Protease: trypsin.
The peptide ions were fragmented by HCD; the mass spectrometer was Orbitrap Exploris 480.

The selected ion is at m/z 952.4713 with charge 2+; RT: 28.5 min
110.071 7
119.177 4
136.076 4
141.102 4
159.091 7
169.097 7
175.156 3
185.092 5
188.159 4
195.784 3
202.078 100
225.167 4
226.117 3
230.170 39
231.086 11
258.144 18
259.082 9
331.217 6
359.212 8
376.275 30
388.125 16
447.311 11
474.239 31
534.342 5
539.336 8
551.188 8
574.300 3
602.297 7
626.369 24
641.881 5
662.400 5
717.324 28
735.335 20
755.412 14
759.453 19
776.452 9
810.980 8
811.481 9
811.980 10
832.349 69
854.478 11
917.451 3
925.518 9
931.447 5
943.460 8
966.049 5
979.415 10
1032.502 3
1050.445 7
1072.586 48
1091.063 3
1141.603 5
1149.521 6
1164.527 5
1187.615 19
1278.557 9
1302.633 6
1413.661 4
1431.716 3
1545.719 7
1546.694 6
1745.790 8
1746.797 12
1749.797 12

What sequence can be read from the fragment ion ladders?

The precursor at m/z 952.4713, charge 2+, has a neutral mass of 1902.928 Da.

We read the y series from the C-terminus, starting from water plus a proton (19.018):
y1 376.275: +357.257 = K(+229.16)
y2 539.336: +163.061 = Y
y3 626.369: +87.033 = S
y4 755.412: +129.043 = E
y5 854.478: +99.066 = V
y6 925.518: +71.040 = A
y7 1072.586: +147.068 = F
y8 1187.615: +115.029 = tentatively D
y9 1302.633: +115.018 = D
y11 1545.719: +243.086 = a gap, perhaps D + Q, or E + N, or G + W
Gap from the last y ion to MH+: 358.22 = E with the terminal +229.16

b ladder as read from the N-terminus, with a proton (1.007) as the base:
b1 359.212: +358.205 = E with the terminal +229.16
b2 474.239: +115.027 = D
b3 602.297: +128.058 = Q
b4 717.324: +115.027 = D
b5 832.349: +115.025 = tentatively D
b6 979.415: +147.066 = F
b7 1050.445: +71.030 = A
b8 1149.521: +99.076 = V
b9 1278.557: +129.036 = E
Step from the final b ion to the whole peptide (MH+ - H2O): 607.37 = residues not identified by this step

These steps get as far as (tmt)-EDQD[115.025 Da]FAVESYK(tmt), leaving the gaps open.

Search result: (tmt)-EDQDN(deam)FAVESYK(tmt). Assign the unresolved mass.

115.025 = N(deam) (calculated 115.027)
Whole peptide: calculated 1902.925 Da, measured 1902.928.

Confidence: 99%
Annotation: immonium Y at 136.076, tag ion at 230.170, a1 at 331.217, b1 at 359.212, y1 at 376.275, b2 at 474.239, y2 at 539.336, a3 at 574.300, b3 at 602.297, y3 at 626.369, b4 at 717.324, y4 at 755.412, b5 at 832.349, y5 at 854.478, y6 at 925.518, prec-H2O^2+ at 943.460, b6 at 979.415, b7 at 1050.445, y7 at 1072.586, b8 at 1149.521, y8 at 1187.615, b9 at 1278.557, y9 at 1302.633, y10-NH3 at 1413.661, y11 at 1545.719